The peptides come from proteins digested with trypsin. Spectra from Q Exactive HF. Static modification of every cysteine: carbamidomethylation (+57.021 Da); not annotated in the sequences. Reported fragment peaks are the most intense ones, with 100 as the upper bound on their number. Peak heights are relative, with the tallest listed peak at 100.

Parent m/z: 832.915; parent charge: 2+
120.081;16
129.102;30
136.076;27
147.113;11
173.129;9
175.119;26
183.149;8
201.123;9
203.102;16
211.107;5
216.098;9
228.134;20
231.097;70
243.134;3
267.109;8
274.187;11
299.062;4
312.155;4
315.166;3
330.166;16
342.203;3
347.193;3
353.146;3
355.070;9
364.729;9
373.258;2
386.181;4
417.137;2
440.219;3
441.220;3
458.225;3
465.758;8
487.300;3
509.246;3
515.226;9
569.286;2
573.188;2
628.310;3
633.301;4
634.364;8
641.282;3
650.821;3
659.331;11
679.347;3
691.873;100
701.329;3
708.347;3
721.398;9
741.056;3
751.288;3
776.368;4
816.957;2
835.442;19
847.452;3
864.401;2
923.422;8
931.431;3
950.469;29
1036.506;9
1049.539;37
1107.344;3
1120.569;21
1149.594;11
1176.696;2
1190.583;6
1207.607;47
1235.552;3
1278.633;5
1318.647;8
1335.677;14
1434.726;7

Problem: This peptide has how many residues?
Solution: Residue count: 15.

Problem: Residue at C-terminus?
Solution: Arginine, written R.

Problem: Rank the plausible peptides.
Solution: TEVQSAVDNSFNVVR - confident

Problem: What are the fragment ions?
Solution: 231.097 b2; 1207.607 y11; 1049.539 y9; 950.469 y8; 175.119 y1; 1120.569 y10; 228.134 internal VQ; 835.442 y7; 203.102 a2; 330.166 b3; 120.081 immonium F; 1335.677 y12; 274.187 y2; 659.331 y12-H2O 2+; 721.398 y6; 216.098 internal QS; 1318.647 y12-NH3; 634.364 y5; 1434.726 y13; 1190.583 y11-NH3; 312.155 b3-H2O; 315.166 internal VQS; 487.300 y4; 458.225 b4; 440.219 b4-H2O; 373.258 y3

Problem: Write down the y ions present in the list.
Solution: y1, y2, y3, y4, y5, y6, y7, y8, y9, y10, y11, y12 and y13.

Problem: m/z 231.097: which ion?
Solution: m/z 231.097 is b2: the first 2 residues (TE), charge 1+.